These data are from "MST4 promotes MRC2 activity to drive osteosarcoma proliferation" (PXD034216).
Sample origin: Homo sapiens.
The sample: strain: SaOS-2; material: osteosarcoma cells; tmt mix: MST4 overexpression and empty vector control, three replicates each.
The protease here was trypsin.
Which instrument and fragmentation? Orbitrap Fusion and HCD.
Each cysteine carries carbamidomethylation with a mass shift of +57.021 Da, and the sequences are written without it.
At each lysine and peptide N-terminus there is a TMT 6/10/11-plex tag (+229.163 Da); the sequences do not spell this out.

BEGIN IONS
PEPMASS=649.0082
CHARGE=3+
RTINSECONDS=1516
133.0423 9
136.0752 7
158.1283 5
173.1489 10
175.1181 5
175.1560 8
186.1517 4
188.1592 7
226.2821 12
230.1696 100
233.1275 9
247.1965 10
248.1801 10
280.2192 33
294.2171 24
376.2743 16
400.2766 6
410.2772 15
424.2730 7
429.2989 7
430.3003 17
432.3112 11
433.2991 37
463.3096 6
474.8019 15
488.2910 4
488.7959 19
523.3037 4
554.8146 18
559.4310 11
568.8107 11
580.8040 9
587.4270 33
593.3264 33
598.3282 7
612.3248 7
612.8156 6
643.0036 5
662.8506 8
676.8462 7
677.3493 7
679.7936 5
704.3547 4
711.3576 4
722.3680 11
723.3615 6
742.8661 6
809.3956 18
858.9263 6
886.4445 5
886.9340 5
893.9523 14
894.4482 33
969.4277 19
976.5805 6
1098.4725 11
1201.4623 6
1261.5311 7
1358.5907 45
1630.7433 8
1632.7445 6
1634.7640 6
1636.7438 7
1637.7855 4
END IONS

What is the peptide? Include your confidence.
KPYECSECGK
Posterior probability: 99%
Could also be: none in contention

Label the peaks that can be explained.
133.04: imm. C(cam) | 136.08: imm. Y | 230.17: cleaved tag | 294.22: b1^2+ | 376.27: y1 | 424.27: b3^2+ | 433.30: y2 | 488.80: b4^2+ | 559.43: a1 | 568.81: b5^2+ | 587.43: b1 | 593.33: y3 | 612.32: b6^2+ | 643.00: parent-H2O^3+ | 676.85: b7^2+ | 677.35: b7^2+ M+1 | 679.79: y9^2+ | 704.35: y4-H2O | 722.37: y4 | 809.40: y5 | 969.43: y6 | 976.58: b4 | 1098.47: y7 | 1261.53: y8 | 1358.59: y9